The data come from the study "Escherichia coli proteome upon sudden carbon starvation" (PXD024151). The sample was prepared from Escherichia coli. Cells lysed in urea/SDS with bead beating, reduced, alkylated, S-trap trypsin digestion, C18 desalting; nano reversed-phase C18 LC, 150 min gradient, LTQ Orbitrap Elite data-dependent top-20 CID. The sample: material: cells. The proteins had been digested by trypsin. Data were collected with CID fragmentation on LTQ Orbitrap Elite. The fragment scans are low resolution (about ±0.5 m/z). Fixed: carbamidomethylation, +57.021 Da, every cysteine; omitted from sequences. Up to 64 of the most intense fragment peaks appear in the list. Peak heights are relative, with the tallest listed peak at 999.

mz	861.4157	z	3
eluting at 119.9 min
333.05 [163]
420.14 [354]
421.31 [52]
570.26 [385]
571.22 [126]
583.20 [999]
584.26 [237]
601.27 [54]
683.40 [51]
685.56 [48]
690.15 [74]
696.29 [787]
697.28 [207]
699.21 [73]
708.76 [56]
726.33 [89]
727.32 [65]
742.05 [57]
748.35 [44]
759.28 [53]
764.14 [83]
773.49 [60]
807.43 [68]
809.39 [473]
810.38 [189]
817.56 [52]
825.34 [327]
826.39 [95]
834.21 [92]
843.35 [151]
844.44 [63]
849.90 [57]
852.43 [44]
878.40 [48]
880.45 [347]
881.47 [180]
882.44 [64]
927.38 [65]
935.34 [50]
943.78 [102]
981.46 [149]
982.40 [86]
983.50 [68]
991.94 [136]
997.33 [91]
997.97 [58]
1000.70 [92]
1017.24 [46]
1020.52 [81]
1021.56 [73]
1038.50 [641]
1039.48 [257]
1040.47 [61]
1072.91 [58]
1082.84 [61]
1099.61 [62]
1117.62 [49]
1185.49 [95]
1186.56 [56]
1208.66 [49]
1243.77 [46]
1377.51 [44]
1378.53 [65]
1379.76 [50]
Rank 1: ETHNLMVGGTADNGFGTALLYSGTR
Assignment confidence: 99%
Elemental formula: C110H172N32O38S
Mass error: +0.8 ppm
Explained intensity: 72%
Cleavages seen: 11 of 24
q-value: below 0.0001
Protein match: Fe(3+) dicitrate transport protein FecA (fecA, P13036)
Location: 277-301
Measured neutral mass: 2581.225 Da
Order not shown by the fragments: E1-M6, G8-G14, G23-R25
Labelled peaks: 333.05 y3; 420.14 y4; 421.31 y4 isotope; 583.20 y5; 584.26 y5 isotope; 696.29 y6; 697.28 y6 isotope; 699.21 b14^2; 726.33 b6; 809.39 y7; 810.38 y7 isotope; 825.34 b7; 826.39 b7 isotope; 843.35 b17-17^2 or b17-18^2; 878.40 b18-18^2; 880.45 y8; 881.47 y8 isotope; 943.78 b19^2; 981.46 y9; 982.40 y9 isotope; 991.94 b20-17^2 or b20-18^2; 1000.70 b20^2; 1020.52 y10-18; 1038.50 y10; 1039.48 y10 isotope; 1072.91 b21-18^2; 1185.49 y11; 1186.56 y11 isotope